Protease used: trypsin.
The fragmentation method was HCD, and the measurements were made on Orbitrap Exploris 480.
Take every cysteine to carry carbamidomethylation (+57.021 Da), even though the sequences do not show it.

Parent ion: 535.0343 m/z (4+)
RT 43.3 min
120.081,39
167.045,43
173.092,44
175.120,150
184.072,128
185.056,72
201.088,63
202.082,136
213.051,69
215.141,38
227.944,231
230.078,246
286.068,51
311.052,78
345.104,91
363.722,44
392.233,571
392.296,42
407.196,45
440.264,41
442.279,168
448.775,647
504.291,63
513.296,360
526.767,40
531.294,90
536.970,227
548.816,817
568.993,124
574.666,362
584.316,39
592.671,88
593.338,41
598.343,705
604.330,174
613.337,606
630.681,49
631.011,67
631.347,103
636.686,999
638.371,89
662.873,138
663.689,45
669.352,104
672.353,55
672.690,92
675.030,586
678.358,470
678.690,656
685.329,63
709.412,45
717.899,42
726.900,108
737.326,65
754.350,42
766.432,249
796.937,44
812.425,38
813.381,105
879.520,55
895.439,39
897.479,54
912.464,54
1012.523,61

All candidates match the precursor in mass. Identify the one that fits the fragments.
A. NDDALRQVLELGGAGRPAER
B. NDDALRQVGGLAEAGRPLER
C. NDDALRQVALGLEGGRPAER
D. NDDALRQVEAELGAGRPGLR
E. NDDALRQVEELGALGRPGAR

(D)
Matched b and y ions: 15 for A, 16 for B, 15 for C, 21 for D and 17 for E.

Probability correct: 99%
Peak identities: y1 175.120 | y4 442.279 | y7++ 363.722 | y8++ 392.233 | y9++ 448.775 | y10++ 513.296 | y11++ 548.816 | y12++ 613.337 | y13++ 662.873 | y14++ 726.900 | y15+++ 536.970 | y16+++ 574.666 | y17+++ 598.343 | y18+++ 636.686 | y19+++ 675.030 | b2 230.078 | b3 345.104 | b6 685.329 | b7 813.381 | b7++ 407.196 | b8 912.464 | y6-NH3 638.371 | y7-NH3 709.412 | y8-NH3 766.432 | y9-NH3 879.520 | y9-NH3++ 440.264 | y10-H2O++ 504.291 | y12-H2O++ 604.330 | y14-H2O++ 717.899 | b2-NH3 213.051 | a2 202.082 | EA-CO internal 173.092 | EA internal 201.088